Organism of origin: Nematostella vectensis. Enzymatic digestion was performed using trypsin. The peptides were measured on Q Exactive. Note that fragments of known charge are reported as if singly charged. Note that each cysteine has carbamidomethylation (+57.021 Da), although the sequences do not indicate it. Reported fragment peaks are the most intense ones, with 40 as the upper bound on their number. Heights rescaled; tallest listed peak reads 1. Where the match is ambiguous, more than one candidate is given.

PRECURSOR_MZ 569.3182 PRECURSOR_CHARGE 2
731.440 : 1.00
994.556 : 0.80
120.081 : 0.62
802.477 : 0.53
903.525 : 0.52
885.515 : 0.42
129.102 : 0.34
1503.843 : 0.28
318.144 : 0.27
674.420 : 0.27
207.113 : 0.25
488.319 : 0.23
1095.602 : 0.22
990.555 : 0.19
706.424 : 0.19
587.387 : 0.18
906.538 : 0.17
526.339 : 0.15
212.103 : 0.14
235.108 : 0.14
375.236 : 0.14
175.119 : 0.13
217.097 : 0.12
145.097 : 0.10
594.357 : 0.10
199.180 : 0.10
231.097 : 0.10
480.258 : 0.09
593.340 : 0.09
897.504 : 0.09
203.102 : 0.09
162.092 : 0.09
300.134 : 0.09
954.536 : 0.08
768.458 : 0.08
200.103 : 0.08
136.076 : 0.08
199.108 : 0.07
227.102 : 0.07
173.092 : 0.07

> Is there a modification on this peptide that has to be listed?
None.

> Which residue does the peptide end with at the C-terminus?
Arginine [R].

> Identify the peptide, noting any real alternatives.
* FSTAGSVLSIR, probability 0.99

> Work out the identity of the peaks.
y7 (731.44), imm(F) (120.08), y8 (802.48), y9 (903.53), y9-H2O (885.52), b3-H2O (318.14), y6 (674.42), a2 (207.11), y4 (488.32), y10 (990.56), y5 (587.39), b2 (235.11), y3 (375.24), y1 (175.12), b2-H2O (217.10), int TA-CO (145.10), int TA (173.09)

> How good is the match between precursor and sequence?
Theory gives m/z 569.3168; the error is then +2.5 ppm.

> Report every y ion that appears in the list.
y1, y3, y4, y5, y6, y7, y8, y9 and y10.